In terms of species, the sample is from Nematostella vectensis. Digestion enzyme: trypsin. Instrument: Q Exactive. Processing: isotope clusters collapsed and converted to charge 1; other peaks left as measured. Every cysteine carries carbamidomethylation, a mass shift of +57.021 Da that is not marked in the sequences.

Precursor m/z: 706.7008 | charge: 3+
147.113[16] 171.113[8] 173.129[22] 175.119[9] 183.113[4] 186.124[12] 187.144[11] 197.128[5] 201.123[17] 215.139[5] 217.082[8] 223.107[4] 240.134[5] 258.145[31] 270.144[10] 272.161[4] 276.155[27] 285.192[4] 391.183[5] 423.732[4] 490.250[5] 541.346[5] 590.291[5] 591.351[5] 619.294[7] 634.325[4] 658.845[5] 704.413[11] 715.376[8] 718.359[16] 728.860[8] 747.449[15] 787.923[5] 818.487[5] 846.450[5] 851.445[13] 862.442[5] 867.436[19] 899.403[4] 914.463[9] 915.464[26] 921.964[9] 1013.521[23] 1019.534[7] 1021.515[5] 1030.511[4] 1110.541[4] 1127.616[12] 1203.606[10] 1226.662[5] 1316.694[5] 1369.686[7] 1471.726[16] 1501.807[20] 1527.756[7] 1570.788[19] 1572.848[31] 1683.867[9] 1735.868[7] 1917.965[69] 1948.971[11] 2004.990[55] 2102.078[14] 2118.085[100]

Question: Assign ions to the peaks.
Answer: [(147.113, "y1"), (173.129, "a2"), (183.113, "b2-H2O"), (186.124, "int. GK"), (201.123, "b2"), (217.082, "int. SE"), (258.145, "y2-H2O"), (270.144, "b3-H2O"), (276.155, "y2"), (391.183, "y3"), (423.732, "y7²⁺"), (490.250, "y4"), (619.294, "y5"), (658.845, "y11²⁺"), (718.359, "y6"), (846.450, "y7"), (851.445, "y15²⁺"), (915.464, "b9"), (921.964, "b17²⁺"), (1030.511, "b10"), (1203.606, "y10"), (1316.694, "y11"), (1501.807, "y13"), (1572.848, "y14"), (1683.867, "y15-H2O"), (1917.965, "y17"), (2004.990, "y18"), (2118.085, "precursor")]

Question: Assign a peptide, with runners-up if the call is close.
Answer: LSSEEAGKLDIEKVEVDEK - 0.99

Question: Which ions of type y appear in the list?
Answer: y1, y2, y3, y4, y5, y6, y7, y10, y11, y13, y14, y15, y17 and y18.